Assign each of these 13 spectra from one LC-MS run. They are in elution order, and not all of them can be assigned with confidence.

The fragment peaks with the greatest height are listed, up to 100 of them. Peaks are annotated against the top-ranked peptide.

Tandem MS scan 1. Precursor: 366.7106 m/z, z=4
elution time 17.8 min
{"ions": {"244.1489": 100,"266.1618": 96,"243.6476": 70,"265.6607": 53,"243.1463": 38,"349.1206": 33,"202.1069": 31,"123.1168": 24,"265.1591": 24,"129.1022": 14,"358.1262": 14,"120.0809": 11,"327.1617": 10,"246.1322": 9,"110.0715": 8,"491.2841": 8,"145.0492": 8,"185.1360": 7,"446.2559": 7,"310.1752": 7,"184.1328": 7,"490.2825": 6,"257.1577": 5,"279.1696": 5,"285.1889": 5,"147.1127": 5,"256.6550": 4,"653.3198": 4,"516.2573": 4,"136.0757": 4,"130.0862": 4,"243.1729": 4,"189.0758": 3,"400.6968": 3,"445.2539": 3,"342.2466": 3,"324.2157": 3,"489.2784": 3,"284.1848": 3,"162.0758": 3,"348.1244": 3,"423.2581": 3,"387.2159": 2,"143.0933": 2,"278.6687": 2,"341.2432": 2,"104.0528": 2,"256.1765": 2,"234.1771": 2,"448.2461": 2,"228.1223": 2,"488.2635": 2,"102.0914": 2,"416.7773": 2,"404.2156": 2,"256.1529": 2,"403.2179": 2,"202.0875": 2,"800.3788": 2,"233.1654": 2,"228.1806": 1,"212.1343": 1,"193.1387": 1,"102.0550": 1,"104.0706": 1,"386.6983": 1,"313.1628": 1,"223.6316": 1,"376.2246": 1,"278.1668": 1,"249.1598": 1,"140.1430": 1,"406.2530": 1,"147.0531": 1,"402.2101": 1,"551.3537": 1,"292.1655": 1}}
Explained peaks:
y1 +K	147.1127
y2 +Y	310.1752
y3 +L	423.2581
y3++	212.1343
y4 +K	551.3537
y6++ +FI	406.2530
b2 +RV	256.1765
b3 +M	387.2159
b4 +E	516.2573
b5 +H	653.3198
b5++	327.1617
b6 +F	800.3788
b6++	400.6968
y1-H2O	129.1022
y1-NH3	130.0862
y2-H2O	292.1655
b2-NH3++	120.0809
a2	228.1806
a4	488.2635
Imm-E	102.0550
Imm-M	104.0528
Imm-H	110.0715
Imm-Y	136.0757
Possible peptides:
* RVMEHFIKLYK: 90%

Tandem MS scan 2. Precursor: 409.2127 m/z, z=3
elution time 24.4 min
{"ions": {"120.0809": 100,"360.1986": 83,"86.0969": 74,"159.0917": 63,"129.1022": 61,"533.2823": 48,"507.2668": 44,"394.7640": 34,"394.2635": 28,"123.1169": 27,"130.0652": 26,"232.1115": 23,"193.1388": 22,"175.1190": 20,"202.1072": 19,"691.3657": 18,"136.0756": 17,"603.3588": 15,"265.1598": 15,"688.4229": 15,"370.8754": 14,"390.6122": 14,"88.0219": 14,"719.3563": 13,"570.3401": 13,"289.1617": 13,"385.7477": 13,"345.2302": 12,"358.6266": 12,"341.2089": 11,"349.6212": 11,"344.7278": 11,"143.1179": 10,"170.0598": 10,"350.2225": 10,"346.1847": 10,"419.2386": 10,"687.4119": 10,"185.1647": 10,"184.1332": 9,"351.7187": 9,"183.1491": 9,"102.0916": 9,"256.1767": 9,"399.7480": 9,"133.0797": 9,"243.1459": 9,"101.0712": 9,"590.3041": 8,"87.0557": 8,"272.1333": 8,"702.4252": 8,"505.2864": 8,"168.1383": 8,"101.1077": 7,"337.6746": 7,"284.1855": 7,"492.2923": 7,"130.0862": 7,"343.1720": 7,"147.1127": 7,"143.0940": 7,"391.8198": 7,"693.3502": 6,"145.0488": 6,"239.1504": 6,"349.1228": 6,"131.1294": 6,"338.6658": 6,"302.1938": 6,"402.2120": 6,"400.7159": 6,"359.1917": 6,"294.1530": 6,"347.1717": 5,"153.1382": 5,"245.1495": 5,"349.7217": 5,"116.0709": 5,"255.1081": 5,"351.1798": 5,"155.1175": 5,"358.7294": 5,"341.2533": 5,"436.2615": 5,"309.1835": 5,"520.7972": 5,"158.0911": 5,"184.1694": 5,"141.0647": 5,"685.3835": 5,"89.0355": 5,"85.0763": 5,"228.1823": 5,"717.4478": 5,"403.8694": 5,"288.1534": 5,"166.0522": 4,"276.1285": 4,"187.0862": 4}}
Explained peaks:
y1 +R	175.1190
y2 +N	289.1617
y3 +A	360.1986
y4 +F	507.2668
y5 +W	693.3502
b2 +RV	256.1767
b3 +Y	419.2386
b4 +N	533.2823
b5 +W	719.3563
y1-NH3	158.0911
y2-NH3	272.1333
y3-NH3	343.1720
y5-NH3++	338.6658
b2-NH3	239.1504
b2-NH3++	120.0809
b3-NH3	402.2120
b5-H2O++	351.1798
a2	228.1823
a4	505.2864
a5	691.3657
Imm-N	87.0557
Imm-Y	136.0756
Imm-W	159.0917
Possible peptides:
* RVYNWFANR: 99%

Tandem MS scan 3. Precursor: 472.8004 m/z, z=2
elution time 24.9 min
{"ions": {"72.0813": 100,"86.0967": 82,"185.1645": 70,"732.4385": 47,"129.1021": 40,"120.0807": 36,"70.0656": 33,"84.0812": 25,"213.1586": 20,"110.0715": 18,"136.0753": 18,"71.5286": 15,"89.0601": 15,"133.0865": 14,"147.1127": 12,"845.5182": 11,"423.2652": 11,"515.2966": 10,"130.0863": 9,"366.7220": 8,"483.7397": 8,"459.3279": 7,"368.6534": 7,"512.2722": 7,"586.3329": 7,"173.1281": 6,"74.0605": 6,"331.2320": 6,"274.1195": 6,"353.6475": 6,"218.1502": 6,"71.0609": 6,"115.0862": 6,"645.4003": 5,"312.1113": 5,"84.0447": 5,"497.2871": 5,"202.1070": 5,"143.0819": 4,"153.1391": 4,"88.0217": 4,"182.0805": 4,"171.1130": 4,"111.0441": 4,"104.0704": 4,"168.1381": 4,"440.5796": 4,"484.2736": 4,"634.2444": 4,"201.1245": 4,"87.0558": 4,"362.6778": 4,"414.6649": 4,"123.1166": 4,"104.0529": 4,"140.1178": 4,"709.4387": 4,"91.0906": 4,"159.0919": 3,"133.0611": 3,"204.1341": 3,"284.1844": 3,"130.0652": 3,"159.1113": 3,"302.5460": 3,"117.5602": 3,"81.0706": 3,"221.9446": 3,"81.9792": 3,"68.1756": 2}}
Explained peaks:
y1 +K	147.1127
y2 +A	218.1502
y3 +L	331.2320
y4 +K	459.3279
y5 +W	645.4003
y6 +S	732.4385
y6++	366.7220
y7 +L	845.5182
y7++	423.2652
b2 +VL	213.1586
y1-H2O	129.1021
y1-NH3	130.0863
y2-NH3	201.1245
b6-H2O	709.4387
a2	185.1645
internal-SW	274.1195
internal-LSWK	515.2966
Imm-V	72.0813
Imm-K-NH3	84.0812
Imm-L/I	86.0967
Imm-W	159.0919
Possible peptides:
* VLSWKLAK: 99%

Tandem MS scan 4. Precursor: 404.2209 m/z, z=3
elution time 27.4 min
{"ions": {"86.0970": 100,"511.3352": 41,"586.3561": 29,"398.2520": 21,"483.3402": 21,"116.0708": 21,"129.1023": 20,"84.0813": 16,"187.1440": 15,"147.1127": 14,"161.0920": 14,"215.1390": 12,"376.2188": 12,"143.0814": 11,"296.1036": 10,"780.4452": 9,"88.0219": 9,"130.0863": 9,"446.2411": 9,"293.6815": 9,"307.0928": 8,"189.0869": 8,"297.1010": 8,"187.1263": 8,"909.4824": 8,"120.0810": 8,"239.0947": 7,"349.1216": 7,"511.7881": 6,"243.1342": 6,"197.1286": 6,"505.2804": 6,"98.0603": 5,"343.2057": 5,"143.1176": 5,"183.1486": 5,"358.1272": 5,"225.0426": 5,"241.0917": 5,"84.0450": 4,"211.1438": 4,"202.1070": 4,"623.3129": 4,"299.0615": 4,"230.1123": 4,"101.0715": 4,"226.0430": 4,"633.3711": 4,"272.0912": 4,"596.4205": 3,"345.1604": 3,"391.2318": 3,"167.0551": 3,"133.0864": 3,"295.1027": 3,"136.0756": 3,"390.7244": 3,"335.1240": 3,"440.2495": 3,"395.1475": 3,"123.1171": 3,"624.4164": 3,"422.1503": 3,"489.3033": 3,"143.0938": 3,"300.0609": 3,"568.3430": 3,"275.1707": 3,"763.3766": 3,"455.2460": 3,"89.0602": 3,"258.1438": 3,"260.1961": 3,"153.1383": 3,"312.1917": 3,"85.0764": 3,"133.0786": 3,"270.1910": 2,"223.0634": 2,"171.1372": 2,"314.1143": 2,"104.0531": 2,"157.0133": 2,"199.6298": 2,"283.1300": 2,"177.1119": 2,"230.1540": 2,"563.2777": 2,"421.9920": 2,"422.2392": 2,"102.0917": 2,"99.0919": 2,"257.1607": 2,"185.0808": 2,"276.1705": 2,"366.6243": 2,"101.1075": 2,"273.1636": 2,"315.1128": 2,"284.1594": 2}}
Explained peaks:
y1 +K	147.1127
y2 +L	260.1961
y4 +NM	505.2804
y5 +K	633.3711
y6 +F	780.4452
y6++	390.7244
y7 +E	909.4824
y7++	455.2460
y8++ +I	511.7881
b2 +ST	189.0869
y1-H2O	129.1023
y1-NH3	130.0863
y7-H2O++	446.2411
b3-H2O	284.1594
a2	161.0920
Imm-E-H2O	84.0450
Imm-K-NH3	84.0813
Imm-L/I	86.0970
Imm-K	101.1075
Imm-M	104.0531
Imm-F	120.0810
Possible peptides:
* STIEFKNMLK: 99%

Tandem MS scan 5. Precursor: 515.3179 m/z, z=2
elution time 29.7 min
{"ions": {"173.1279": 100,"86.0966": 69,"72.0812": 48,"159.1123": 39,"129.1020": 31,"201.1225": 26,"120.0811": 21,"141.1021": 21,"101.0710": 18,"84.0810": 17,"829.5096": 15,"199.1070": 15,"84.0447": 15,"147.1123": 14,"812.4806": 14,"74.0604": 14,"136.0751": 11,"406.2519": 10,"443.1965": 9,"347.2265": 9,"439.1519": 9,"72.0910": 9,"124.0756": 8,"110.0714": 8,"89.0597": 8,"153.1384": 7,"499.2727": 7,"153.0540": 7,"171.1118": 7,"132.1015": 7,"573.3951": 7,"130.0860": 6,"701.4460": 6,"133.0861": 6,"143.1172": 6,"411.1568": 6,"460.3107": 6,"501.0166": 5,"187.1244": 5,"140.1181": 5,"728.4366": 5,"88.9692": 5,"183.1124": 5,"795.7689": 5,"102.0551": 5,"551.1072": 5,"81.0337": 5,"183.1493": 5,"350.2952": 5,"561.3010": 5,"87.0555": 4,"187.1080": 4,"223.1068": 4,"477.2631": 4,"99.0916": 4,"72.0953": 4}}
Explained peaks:
y1 +K	147.1123
y3 +LS	347.2265
y4 +L	460.3107
y5 +L	573.3951
y6 +Q	701.4460
y7 +Q	829.5096
b2 +TV	201.1225
y1-H2O	129.1020
y1-NH3	130.0860
y7-NH3	812.4806
y7-H2O++	406.2519
b2-H2O	183.1124
a1	74.0604
a2	173.1279
Imm-V	72.0812
Imm-Q-NH3	84.0447
Imm-K-NH3	84.0810
Imm-L/I	86.0966
Imm-Q	101.0710
Possible peptides:
* TVQQLLLSK: 95%

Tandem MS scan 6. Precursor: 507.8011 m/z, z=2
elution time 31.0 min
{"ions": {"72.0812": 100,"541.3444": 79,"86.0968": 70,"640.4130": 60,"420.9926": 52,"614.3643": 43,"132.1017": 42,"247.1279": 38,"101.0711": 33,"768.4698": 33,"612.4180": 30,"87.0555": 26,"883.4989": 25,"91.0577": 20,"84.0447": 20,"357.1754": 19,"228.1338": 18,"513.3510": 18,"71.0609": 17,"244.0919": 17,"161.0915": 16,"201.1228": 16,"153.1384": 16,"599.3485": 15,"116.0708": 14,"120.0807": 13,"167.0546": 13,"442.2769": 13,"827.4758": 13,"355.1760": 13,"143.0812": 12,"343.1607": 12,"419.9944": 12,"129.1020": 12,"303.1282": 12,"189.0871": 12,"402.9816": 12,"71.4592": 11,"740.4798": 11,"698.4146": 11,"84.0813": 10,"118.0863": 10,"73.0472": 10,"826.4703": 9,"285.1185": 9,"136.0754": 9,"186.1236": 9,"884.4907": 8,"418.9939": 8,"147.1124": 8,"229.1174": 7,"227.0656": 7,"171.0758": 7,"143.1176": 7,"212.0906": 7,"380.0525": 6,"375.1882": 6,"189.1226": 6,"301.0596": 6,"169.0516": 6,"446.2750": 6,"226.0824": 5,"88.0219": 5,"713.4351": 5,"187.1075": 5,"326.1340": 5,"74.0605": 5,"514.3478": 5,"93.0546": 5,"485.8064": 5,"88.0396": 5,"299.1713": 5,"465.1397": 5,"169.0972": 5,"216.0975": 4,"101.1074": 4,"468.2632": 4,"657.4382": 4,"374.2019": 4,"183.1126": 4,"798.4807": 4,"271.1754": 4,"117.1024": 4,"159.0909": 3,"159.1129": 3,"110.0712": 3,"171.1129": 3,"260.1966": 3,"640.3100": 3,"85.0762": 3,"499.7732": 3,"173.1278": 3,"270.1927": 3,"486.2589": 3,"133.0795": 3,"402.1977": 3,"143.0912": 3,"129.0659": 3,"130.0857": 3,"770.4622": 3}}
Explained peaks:
y1 +L	132.1017
y2 +D	247.1279
y3 +Q	375.1882
b2 +RL	270.1927
b4 +TA	442.2769
b5 +V	541.3444
b5++	271.1754
b6 +V	640.4130
b7 +Q	768.4698
b8 +D	883.4989
y2-H2O	229.1174
y3-H2O	357.1754
a5	513.3510
a6	612.4180
a7	740.4798
internal-VQD	343.1607
Imm-V	72.0812
Imm-T	74.0605
Imm-Q-NH3	84.0447
Imm-L/I	86.0968
Imm-D	88.0396
Imm-Q	101.0711
Possible peptides:
* RLTAVVQDL: 80%

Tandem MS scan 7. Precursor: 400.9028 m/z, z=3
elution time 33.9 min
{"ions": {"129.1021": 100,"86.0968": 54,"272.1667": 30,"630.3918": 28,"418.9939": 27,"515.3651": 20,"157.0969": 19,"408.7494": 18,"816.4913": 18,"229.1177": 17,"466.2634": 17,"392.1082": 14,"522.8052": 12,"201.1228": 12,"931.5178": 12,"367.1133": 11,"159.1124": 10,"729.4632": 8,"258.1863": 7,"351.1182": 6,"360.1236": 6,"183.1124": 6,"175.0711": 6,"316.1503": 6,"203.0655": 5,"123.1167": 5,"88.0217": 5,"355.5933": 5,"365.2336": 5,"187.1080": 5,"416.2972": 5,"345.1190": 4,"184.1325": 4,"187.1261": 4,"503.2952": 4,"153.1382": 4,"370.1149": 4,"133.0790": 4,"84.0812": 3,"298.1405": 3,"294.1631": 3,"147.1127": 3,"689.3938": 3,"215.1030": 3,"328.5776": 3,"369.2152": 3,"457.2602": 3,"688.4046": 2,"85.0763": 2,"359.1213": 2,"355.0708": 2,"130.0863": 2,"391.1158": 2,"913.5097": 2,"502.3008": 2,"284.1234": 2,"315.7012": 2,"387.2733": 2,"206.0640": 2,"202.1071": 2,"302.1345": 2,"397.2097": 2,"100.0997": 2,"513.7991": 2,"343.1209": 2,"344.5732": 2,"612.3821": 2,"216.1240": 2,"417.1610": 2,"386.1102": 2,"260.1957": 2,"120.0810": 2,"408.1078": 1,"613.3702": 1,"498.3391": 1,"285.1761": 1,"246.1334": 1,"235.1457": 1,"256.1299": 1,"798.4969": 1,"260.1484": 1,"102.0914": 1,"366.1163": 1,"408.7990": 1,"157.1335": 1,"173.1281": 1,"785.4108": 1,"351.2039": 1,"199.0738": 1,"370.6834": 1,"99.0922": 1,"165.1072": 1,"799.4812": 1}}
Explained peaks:
y1 +K	147.1127
y2 +L	260.1957
y3 +R	416.2972
y4 +V	515.3651
y4++	258.1863
y5 +D	630.3918
y5++	315.7012
y6 +V	729.4632
y6++	365.2336
y7 +S	816.4913
y7++	408.7494
y8 +D	931.5178
y8++	466.2634
y9++ +L	522.8052
b2 +GV	157.0969
y1-NH3	130.0863
y4-NH3	498.3391
y5-H2O	612.3821
y5-NH3	613.3702
y8-H2O	913.5097
y8-H2O++	457.2602
y9-H2O++	513.7991
a2	129.1021
internal-SV-CO	159.1124
internal-DS-CO	175.0711
internal-SV	187.1080
internal-LD-CO	201.1228
internal-DS	203.0655
internal-VD	215.1030
internal-LD	229.1177
internal-DSV-H2O	284.1234
internal-LDS-H2O	298.1405
internal-DSV	302.1345
internal-LDS	316.1503
internal-DSVD	417.1610
Imm-K-NH3	84.0812
Imm-L/I	86.0968
Possible peptides:
* GVLDSVDVRLK: 99%

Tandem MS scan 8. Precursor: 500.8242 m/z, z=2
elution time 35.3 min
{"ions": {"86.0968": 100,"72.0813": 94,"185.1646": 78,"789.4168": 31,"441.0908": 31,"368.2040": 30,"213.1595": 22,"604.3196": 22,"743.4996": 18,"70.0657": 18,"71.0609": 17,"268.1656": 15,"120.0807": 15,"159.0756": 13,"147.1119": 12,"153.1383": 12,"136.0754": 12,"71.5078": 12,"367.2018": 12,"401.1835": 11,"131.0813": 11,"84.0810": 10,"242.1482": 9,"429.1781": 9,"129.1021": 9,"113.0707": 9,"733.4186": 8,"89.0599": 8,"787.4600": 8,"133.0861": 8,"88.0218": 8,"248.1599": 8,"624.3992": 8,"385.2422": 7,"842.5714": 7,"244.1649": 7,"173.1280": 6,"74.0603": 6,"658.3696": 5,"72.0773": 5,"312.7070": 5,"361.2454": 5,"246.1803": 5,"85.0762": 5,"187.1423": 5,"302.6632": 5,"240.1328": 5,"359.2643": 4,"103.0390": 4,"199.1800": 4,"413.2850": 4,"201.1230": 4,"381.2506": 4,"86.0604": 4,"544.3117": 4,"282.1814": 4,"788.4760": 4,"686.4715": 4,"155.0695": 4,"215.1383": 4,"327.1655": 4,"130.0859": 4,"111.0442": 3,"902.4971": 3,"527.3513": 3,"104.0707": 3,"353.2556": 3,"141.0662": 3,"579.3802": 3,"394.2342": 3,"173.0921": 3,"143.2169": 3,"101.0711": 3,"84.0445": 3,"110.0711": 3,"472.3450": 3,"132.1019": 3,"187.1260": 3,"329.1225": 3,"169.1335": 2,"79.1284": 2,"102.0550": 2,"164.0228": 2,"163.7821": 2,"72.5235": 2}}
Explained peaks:
y1 +K	147.1119
y2 +V	246.1803
y3 +I	359.2643
y4 +L	472.3450
y6 +TL	686.4715
y7 +G	743.4996
y8 +V	842.5714
b2 +GT	159.0756
y1-H2O	129.1021
y1-NH3	130.0859
b2-H2O	141.0662
b3-H2O	240.1328
a2	131.0813
internal-GTLL	385.2422
Imm-V	72.0813
Imm-T	74.0603
Imm-K-NH3	84.0810
Imm-L/I	86.0968
Possible peptides:
* GTVGTLLIVK: 99%

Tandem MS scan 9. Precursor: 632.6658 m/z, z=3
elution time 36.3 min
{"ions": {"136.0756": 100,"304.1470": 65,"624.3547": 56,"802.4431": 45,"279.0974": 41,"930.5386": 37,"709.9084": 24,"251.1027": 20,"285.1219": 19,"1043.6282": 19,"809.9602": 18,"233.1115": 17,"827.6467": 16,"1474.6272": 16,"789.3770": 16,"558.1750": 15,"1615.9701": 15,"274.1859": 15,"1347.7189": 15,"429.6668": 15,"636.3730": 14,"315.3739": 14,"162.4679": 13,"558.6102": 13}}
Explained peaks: no ion series assigned
Possible peptides: no confident match

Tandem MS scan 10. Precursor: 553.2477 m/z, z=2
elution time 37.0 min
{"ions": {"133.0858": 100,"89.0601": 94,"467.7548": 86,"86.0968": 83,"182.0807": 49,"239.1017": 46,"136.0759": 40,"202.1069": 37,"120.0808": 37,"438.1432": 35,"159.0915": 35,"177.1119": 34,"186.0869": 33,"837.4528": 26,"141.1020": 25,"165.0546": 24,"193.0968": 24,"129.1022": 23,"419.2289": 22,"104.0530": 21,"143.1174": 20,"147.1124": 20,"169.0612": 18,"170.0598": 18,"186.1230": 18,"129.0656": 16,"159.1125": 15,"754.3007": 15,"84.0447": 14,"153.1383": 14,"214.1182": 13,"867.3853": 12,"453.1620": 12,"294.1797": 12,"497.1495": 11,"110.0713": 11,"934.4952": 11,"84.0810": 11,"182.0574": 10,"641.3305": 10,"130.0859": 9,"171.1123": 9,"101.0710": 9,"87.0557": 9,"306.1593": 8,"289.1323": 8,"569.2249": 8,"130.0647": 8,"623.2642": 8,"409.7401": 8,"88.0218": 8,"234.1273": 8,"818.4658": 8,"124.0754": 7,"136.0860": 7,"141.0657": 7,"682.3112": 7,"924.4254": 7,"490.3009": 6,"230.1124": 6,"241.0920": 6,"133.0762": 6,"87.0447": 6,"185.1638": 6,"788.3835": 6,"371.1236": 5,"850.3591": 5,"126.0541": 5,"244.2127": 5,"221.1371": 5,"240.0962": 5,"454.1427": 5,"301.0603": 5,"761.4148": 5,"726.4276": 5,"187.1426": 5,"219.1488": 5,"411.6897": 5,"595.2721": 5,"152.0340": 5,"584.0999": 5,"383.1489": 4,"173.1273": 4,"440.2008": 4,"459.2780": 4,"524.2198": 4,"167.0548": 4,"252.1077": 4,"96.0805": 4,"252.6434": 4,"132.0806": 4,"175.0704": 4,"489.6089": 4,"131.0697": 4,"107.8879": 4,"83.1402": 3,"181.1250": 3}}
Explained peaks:
y1 +Y	182.0807
y2 +G	239.1017
b2 +GQ	186.0869
b5 +WNH	623.2642
b6 +M	754.3007
b7 +L	867.3853
b8 +G	924.4254
b2-NH3	169.0612
b7-NH3	850.3591
a5	595.2721
internal-NHM	383.1489
internal-WNHM	569.2249
Imm-Q-NH3	84.0447
Imm-L/I	86.0968
Imm-N	87.0557
Imm-Q	101.0710
Imm-M	104.0530
Imm-H	110.0713
Imm-Y	136.0759
Imm-W	159.0915
Possible peptides:
* GQWNHMLGY: 55%

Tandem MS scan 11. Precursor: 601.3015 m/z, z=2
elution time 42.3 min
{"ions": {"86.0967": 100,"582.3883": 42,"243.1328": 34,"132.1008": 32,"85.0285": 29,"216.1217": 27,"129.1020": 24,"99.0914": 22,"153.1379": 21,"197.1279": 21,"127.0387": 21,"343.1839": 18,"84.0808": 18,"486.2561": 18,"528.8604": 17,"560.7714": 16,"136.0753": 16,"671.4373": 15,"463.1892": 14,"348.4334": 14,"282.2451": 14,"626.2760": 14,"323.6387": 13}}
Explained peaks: no ion series assigned
Possible peptides: no peptide assigned

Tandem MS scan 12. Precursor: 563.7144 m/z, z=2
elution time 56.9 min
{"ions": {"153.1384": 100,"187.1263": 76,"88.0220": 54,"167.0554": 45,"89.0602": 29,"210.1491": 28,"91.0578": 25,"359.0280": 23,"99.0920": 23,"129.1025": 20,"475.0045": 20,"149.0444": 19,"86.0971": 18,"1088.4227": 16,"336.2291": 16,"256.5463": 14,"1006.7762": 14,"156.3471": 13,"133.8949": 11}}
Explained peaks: no ion series assigned
Possible peptides: not identified

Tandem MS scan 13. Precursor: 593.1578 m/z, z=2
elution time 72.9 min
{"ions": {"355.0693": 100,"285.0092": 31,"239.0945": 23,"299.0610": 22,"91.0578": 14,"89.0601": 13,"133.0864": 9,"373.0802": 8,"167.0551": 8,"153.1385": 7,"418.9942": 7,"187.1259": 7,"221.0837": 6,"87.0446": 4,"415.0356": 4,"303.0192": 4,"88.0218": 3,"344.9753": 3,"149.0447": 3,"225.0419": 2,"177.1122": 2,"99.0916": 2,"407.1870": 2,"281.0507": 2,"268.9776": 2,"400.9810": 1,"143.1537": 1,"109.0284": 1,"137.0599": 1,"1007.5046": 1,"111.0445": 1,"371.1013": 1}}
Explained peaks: no ion series assigned
Possible peptides: no peptide assigned

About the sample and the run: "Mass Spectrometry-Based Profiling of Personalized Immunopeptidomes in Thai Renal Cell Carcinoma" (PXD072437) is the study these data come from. The sample material stems from Homo sapiens. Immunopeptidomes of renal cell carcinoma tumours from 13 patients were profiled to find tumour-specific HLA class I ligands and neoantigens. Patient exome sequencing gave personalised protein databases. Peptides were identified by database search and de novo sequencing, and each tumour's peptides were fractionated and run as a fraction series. The analysis was done without digesting the sample with a protease. The mass spectrometer used for acquisition was Q Exactive HF.